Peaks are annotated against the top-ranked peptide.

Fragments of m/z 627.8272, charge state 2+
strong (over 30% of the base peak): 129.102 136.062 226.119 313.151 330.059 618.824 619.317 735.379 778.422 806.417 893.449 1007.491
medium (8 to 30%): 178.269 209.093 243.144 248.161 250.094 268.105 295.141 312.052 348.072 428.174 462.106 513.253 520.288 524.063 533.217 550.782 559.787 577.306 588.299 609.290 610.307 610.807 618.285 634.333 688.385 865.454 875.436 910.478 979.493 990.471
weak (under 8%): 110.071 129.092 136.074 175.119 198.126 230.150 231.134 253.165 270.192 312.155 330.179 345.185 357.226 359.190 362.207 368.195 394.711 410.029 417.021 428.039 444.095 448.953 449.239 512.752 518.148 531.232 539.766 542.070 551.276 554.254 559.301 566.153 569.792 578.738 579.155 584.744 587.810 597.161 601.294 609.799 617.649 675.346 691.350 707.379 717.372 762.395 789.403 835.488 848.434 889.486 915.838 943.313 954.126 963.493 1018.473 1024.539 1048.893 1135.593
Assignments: 248.16 [y2 +KT], 362.21 [y3 +N], 449.24 [y4 +S], 270.19 [b2 +RL], 357.23 [b3 +S], 520.29 [b4 +Y], 634.33 [b5 +N], 735.38 [b6 +T], 368.20 [b6++], 806.42 [b7 +A], 893.45 [b8 +S], 1007.49 [b9 +N], 1135.59 [b10 +K], 230.15 [y2-H2O], 231.13 [y2-NH3], 253.17 [b2-NH3], 717.37 [b6-H2O], 359.19 [b6-H2O++], 789.40 [b7-NH3], 394.71 [b7-H2O++], 875.44 [b8-H2O], 990.47 [b9-NH3], 559.30 [b10-H2O++], 559.79 [b10-NH3++], 778.42 [a7], 865.45 [a8], 979.49 [a9], 618.82 [parent-H2O++], 619.32 [parent-NH3++], 330.18 [SNK internal], 136.07 [Imm-Y]
Putative peptide: RLSYNTASNKT
Posterior probability: 0.99
Modified residues: none; Formula: C52H87N17O19; Calculated monoisotopic mass: 1253.6364 Da; Error: +2.7 ppm; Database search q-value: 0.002; From protein: Large ribosomal subunit protein eL34 (RPL34, P49207); Stretches of unproven order: R1-L2

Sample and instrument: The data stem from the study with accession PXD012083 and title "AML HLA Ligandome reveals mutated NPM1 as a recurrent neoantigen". The biological source of the sample is Homo sapiens. Cell lysis, HLA class I capture with W6/32 or HLA-DR capture with L243 on Protein A Sepharose, acetic acid elution, MWCO filtration, C18 StageTip desalting; nanoLC-MS/MS on in-house C18 columns, Orbitrap Elite (patients) or Fusion Lumos (cell lines). Peptides analyzed as is, no protease digest. The peptide ions were fragmented by HCD.